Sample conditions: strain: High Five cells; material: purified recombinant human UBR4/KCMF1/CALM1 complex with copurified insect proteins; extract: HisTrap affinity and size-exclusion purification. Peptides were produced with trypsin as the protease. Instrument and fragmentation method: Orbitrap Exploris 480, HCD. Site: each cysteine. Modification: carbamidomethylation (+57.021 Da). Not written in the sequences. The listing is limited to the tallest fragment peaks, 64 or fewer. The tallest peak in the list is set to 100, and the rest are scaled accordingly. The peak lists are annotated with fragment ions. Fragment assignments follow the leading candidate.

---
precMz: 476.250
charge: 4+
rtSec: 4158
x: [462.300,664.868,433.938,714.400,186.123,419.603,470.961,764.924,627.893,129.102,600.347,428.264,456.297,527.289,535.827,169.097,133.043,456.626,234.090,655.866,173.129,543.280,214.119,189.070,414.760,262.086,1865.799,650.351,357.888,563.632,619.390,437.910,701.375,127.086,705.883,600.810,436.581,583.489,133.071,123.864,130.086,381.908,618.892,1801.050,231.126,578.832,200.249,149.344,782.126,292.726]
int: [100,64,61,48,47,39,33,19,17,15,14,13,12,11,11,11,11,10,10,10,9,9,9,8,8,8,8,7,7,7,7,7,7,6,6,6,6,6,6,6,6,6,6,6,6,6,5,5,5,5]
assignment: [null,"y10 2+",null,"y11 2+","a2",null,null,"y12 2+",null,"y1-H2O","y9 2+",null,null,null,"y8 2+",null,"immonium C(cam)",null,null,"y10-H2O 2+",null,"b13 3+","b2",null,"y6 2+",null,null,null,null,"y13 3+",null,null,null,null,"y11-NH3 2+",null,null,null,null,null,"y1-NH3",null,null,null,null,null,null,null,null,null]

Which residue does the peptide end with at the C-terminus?
Lysine, written K.

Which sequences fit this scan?
#1 NVCTVEELERQLRQK: 99%

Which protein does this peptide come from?
Uncharacterized protein LOC113498982 isoform X1 (LOC113498982, A0A7E5W497), residues 119 to 133.

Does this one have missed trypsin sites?
2: after R10 and R13.

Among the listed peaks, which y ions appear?
y6, y8, y9, y10, y11, y12 and y13.